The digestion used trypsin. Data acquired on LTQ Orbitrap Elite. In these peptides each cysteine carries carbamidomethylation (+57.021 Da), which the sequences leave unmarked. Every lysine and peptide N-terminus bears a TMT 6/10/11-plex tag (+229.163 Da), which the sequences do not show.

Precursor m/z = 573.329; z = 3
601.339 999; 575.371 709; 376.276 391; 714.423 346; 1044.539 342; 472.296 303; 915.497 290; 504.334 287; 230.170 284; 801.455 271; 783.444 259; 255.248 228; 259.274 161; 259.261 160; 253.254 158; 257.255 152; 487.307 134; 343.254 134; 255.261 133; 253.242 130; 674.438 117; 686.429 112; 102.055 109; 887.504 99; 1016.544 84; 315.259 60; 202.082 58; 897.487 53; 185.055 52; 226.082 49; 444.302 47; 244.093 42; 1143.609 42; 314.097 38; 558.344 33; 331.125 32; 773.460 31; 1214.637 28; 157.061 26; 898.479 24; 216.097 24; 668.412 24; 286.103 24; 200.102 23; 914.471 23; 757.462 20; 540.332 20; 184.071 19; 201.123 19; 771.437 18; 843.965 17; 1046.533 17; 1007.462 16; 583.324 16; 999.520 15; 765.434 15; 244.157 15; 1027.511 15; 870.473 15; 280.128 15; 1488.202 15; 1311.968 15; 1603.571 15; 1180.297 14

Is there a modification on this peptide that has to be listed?
None to report.

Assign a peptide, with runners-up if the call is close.
LEEISNEVAQK
Certainty: very high

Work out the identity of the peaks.
* 376.276 = y1 +K
* 504.334 = y2 +Q
* 575.371 = y3 +A
* 674.438 = y4 +V
* 343.254 = b1 +L
* 472.296 = b2 +E
* 601.339 = b3 +E
* 714.423 = b4 +I
* 801.455 = b5 +S
* 915.497 = b6 +N
* 1044.539 = b7 +E
* 1143.609 = b8 +V
* 1214.637 = b9 +A
* 487.307 = y2-NH3
* 244.157 = y2-NH3 2+
* 558.344 = y3-NH3
* 583.324 = b3-H2O
* 783.444 = b5-H2O
* 897.487 = b6-H2O
* 898.479 = b6-NH3
* 1027.511 = b7-NH3
* 315.259 = a1
* 444.302 = a2
* 686.429 = a4
* 773.460 = a5
* 887.504 = a6
* 1016.544 = a7
* 184.071 = int(SN-H2O)
* 200.102 = int(AQ)
* 201.123 = int(IS)
* 202.082 = int(SN)
* 216.097 = int(NE-CO)
* 226.082 = int(NE-H2O)
* 244.093 = int(NE)
* 331.125 = int(SNE)
* 102.055 = E immonium
* 230.170 = tag ion

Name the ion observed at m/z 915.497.
At m/z 915.497 the ion is b6, which denotes the first 6 residues (LEEISN), charge 1+.